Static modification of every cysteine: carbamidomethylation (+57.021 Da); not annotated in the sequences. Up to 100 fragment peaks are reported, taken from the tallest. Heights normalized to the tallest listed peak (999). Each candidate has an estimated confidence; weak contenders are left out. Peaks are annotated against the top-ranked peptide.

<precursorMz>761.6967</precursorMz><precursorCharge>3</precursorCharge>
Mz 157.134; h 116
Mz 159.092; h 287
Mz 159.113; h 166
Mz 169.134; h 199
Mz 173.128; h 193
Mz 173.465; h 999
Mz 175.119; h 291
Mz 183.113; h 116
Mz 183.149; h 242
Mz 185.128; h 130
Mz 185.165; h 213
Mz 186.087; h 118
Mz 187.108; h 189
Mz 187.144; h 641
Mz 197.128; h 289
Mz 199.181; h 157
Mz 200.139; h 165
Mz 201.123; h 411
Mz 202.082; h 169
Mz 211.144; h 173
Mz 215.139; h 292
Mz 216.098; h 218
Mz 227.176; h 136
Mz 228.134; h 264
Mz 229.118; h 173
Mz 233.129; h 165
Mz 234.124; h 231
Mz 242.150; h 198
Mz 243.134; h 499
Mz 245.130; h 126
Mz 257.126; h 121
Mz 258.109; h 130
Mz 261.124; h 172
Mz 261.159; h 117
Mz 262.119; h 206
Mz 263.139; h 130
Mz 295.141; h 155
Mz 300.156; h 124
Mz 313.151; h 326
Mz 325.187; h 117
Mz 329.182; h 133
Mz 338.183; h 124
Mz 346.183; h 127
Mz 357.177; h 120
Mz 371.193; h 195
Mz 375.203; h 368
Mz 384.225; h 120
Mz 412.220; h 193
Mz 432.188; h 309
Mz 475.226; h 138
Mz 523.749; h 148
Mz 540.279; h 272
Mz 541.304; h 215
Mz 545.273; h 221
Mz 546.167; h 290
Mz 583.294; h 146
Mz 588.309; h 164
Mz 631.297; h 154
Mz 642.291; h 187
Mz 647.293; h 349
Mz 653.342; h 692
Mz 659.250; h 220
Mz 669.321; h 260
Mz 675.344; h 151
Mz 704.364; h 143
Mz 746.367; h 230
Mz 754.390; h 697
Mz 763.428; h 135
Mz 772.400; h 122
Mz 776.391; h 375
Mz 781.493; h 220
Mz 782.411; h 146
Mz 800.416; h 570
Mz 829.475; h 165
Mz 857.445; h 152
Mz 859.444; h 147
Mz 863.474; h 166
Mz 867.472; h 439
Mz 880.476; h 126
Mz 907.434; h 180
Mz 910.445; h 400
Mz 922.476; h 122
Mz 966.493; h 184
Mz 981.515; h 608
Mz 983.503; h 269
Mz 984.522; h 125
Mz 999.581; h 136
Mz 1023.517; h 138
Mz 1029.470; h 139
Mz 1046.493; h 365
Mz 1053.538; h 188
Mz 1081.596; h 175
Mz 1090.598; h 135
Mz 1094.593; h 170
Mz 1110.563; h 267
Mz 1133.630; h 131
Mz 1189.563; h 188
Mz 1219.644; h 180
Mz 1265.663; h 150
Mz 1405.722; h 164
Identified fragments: y1 (175.119), b3 (242.150), y3 (346.183), y4 (475.226), y5 (588.309), y6 (675.344), y8 (907.434)
Top candidate: LGAGAFVCGEETALMTSIEGNR (prob. 0.90)
Chemical formula: C95H155N27O34S2; Theoretical neutral mass: 2282.0671 Da; Matched intensity: 6%; Bond coverage: 7 of 21; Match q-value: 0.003; Measured neutral mass: 2282.068 Da

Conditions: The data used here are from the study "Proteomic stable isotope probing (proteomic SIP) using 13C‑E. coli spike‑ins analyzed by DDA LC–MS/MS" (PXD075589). Experimental condition: organism: mouse gut microbiome with Escherichia coli spike-in; material: feces peptides spiked with E. coli peptides; treatment: 13C-labeled E. coli peptide spike-in; dose: 2 atom% 13C. The protease here was trypsin. Fragmentation by HCD; spectra measured on Orbitrap Fusion.